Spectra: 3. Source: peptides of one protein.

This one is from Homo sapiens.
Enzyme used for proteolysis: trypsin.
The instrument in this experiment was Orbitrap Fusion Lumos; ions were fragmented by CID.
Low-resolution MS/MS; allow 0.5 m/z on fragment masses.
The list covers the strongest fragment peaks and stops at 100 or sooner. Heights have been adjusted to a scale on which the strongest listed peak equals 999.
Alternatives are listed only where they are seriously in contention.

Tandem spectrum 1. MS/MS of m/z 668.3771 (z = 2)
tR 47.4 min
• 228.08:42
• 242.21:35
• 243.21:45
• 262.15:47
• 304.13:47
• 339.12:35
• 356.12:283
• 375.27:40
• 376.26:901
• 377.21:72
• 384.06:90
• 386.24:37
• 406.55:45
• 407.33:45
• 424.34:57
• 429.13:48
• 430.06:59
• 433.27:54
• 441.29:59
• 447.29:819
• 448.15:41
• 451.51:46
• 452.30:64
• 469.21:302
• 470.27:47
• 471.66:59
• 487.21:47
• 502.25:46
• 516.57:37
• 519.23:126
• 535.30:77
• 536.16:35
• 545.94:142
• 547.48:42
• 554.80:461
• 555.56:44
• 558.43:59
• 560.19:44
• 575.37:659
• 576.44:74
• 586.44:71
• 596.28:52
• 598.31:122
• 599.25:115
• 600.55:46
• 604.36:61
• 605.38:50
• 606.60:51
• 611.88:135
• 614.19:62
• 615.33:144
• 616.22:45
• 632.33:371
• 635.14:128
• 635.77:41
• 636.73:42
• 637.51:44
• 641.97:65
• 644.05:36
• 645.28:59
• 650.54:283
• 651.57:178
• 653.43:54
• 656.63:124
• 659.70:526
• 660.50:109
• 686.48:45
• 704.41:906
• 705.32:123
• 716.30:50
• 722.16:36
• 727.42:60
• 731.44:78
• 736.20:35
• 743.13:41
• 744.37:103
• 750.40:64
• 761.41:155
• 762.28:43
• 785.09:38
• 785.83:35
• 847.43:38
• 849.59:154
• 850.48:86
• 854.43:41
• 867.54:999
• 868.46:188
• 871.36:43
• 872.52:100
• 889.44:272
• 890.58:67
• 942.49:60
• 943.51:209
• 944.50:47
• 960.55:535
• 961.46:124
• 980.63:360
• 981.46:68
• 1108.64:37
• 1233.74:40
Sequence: INQLYEQAK[+229.1629] (99%)
Fragment assignments: 867.54 y5, 704.41 y4, 376.26 y1, 447.29 y2, 575.37 y3, 960.55 b8, 659.70 precursor-H2O²⁺, 554.80 y7²⁺, 632.33 b5, 980.63 y6, 469.21 b4, 356.12 b3, 889.44 b7, 943.51 b8-NH3, 868.46 y5 13C, 761.41 b6, 615.33 b5-NH3, 545.94 y7-H2O²⁺, 611.88 y8²⁺, 961.46 b8 13C, 705.32 y4 13C, 744.37 b6-NH3, 576.44 y3 13C, 377.21 y1 13C, 981.46 y6 13C, 890.58 b7 13C, 452.30 b4-NH3, 604.36 a5, 942.49 b8-H2O, 441.29 a4, 558.43 y3-NH3, 470.27 b4 13C, 944.50 b8-NH3 13C, 616.22 b5-NH3 13C, 686.48 y4-H2O, 762.28 b6 13C, 871.36 b7-H2O, 228.08 b2, 448.15 y2 13C, 1108.64 y7, 339.12 b3-NH3

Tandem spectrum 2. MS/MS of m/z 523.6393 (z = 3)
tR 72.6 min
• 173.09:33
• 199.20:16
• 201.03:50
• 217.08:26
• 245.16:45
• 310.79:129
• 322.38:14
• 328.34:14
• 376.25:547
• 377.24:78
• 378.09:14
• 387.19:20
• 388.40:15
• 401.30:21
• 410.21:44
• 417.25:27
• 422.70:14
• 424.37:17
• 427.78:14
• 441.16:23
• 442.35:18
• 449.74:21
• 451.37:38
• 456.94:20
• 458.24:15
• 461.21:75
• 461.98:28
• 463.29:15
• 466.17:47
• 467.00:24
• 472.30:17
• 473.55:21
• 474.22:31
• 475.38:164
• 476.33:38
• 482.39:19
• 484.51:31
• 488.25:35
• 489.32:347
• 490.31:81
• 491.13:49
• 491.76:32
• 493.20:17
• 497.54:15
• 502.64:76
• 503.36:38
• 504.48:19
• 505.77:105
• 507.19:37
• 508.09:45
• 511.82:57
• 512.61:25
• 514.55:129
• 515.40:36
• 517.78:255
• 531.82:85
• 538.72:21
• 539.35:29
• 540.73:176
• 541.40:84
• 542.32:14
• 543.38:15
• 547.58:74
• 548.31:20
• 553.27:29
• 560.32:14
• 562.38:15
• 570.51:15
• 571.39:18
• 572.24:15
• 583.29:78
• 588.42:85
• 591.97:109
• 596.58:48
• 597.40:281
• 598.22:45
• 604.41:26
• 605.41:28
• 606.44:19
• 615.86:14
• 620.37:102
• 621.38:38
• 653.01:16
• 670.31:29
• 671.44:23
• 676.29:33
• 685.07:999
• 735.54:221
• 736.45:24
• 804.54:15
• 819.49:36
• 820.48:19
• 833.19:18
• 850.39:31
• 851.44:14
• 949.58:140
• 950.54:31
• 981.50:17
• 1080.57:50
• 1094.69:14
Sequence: VTGEVHIGGVMLK[+229.1629] (99%)
Fragment assignments: 685.07 y11²⁺, 376.25 y1, 489.32 y2, 597.40 b12²⁺, 517.78 precursor-H2O³⁺, 735.54 y12²⁺, 540.73 b11²⁺, 475.38 b10²⁺, 949.58 b10, 310.79 y3²⁺, 591.97 y9²⁺, 620.37 y3, 531.82 b11-H2O²⁺, 588.42 b12-H2O²⁺, 490.31 y2 13C, 377.24 y1 13C, 1080.57 b11, 201.03 b2, 245.16 y2²⁺, 621.38 y3 13C, 173.09 a2, 850.39 b9, 950.54 b10 13C, 387.19 b4, 851.44 b9 13C

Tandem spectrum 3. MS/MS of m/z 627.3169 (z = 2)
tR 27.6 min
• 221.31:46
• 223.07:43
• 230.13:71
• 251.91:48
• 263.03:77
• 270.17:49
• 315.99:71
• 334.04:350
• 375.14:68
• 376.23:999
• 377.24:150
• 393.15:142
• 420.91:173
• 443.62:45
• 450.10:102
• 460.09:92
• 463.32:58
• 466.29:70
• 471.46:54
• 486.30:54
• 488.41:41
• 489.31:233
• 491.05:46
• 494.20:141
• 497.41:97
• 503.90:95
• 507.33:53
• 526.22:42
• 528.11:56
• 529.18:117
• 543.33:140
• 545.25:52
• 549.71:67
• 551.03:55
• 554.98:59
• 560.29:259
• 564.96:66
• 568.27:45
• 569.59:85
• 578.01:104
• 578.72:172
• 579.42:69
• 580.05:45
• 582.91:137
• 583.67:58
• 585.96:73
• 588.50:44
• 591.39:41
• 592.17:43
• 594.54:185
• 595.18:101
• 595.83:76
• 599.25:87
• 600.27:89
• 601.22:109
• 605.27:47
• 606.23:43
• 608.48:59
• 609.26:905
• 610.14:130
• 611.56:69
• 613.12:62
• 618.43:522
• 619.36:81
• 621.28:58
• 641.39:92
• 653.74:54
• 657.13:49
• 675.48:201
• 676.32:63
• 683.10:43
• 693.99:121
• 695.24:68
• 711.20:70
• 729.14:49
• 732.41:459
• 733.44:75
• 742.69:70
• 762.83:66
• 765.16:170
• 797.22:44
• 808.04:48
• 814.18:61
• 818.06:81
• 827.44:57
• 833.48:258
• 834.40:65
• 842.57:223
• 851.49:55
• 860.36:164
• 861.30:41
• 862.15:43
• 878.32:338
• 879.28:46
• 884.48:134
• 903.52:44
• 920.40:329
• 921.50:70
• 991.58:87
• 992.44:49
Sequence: M[+15.9949]DASTGDAIK[+229.1629] (99%)
Fragment assignments: 376.23 y1, 618.43 precursor-H2O²⁺, 732.41 y5, 334.04 b3, 878.32 b9, 920.40 y7, 560.29 y3, 833.48 y6, 489.31 y2, 675.48 y4, 420.91 b4, 765.16 b8, 860.36 b9-H2O, 377.24 y1 13C, 393.15 a4, 543.33 y3-NH3, 693.99 b7, 991.58 y8, 263.03 b2, 733.44 y5 13C, 315.99 b3-H2O, 921.50 y7 13C, 834.40 y6 13C, 676.32 y4 13C, 992.44 y8 13C, 879.28 b9 13C, 861.30 b9-H2O 13C

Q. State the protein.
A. Fermitin family homolog 2 (FERMT2, Q96AC1).

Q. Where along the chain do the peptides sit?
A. VTGEVHIGGVMLK (35-47), INQLYEQAK (291-299), MDASTGDAIK (596-605).

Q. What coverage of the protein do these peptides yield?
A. Residues covered: 32; residues in the protein: 680; coverage: 5%.